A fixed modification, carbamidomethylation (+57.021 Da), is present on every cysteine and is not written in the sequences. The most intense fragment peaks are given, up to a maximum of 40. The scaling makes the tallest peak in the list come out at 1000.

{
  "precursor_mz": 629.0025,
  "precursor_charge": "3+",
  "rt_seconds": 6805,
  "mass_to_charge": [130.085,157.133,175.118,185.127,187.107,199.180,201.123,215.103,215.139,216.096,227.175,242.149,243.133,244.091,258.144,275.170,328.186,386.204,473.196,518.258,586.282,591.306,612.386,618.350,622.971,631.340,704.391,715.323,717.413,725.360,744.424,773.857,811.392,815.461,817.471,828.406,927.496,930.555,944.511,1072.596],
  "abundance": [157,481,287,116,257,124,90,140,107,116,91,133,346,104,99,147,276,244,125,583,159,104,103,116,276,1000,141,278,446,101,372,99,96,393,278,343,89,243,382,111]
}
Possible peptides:
- TNEQIELLEALLDQQK: very high, 99%
Modifications: none; Molecular formula: C81H137N21O30; Calculated mass: 1883.9840 Da; Error: +0.9 ppm; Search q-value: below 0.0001; Measured neutral mass: 1883.986 Da; Stretches of unproven order: T1-N2, E3-Q4, D13-Q14, Q15-K16
Identified fragments:
| m/z | ion |
|---|---|
| 130.085 | y1-NH3 |
| 157.133 | int. AL-CO |
| 185.127 | int. AL |
| 199.180 | int. LL-CO |
| 215.139 | int. IE-CO |
| 216.096 | b2 |
| 227.175 | int. LL |
| 242.149 | int. QI |
| 243.133 | int. IE |
| 244.091 | int. NE |
| 258.144 | y2-NH3 |
| 275.170 | y2 |
| 386.204 | y3-NH3 |
| 473.196 | b4 |
| 518.258 | y4 |
| 586.282 | b5 |
| 631.340 | y5 |
| 715.323 | b6 |
| 744.424 | y6 |
| 811.392 | b7-NH3 |
| 815.461 | y7 |
| 828.406 | b7 |
| 944.511 | y8 |

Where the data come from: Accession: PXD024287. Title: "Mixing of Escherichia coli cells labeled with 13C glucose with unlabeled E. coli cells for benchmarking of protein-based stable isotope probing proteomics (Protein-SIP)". The sample originates from Escherichia coli. Recorded for this sample: strain: K-12; material: cell pellet; medium: M9 minimal medium with glucose. Proteins were cut into peptides with trypsin. The instrument was Q Exactive Plus, and the fragmentation method was HCD.